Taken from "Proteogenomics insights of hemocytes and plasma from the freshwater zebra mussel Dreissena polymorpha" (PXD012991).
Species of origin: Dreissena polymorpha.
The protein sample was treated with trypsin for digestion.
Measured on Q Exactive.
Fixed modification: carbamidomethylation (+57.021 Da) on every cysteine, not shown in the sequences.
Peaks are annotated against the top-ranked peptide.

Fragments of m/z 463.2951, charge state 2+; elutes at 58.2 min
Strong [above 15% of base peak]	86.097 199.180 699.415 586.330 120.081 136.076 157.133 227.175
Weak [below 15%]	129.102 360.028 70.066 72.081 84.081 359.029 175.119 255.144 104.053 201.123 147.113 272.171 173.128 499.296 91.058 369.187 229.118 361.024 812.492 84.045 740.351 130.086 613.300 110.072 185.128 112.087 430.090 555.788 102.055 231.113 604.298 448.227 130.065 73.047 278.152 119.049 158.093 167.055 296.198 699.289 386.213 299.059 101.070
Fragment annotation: y(1)+ = 175.119, y(2)+ = 272.171, y(3)+ = 386.213, y(4)+ = 499.296, y(5)+ = 586.330, y(6)+ = 699.415, y(7)+ = 812.492, b(2)+ = 227.175, y(1)-NH3+ = 158.093, y(2)-NH3+ = 255.144, y(3)-NH3+ = 369.187, a(2)+ = 199.180, LS-CO internal = 173.128, LS internal = 201.123, imm P = 70.066, imm L/I = 86.097, imm R-NH3 = 112.087
ID: LLLSINPR
Assignment confidence: 0.99
Explained intensity: 62%
Backbone bonds with an ion: 7 of 7
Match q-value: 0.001
Taxon: Dreissena polymorpha